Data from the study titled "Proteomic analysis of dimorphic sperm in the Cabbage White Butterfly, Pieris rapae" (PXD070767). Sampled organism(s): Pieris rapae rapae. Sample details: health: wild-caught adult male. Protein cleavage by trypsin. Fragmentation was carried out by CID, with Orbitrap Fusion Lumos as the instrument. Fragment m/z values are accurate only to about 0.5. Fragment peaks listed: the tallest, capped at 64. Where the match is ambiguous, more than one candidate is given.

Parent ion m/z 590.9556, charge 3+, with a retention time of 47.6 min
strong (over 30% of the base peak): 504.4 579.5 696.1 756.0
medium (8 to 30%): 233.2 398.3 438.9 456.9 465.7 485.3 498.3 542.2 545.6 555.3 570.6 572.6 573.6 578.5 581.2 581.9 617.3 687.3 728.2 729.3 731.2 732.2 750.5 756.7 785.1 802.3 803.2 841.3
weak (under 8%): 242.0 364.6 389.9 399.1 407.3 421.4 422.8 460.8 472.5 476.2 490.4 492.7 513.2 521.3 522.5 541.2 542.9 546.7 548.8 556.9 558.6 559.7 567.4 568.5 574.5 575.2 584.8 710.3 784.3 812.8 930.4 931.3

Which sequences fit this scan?
#1 FIHDSQIQANFEHGK [near certain]

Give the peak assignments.
233.2 is a2, 364.6 is b6^2, 465.7 is y8^2, 485.3 is b8^2, 504.4 is y13^3, 513.2 is b4, 542.2 is b14^3 or y14^3, 617.3 is y5, 687.3 is y12^2, 710.3 is b6-H2O, 728.2 is b6, 729.3 is b6 isotope, 731.2 is y6, 756.0 is y13^2, 802.3 is y7, 803.2 is y7 isotope, 841.3 is b7, 930.4 is y8

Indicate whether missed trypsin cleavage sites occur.
No.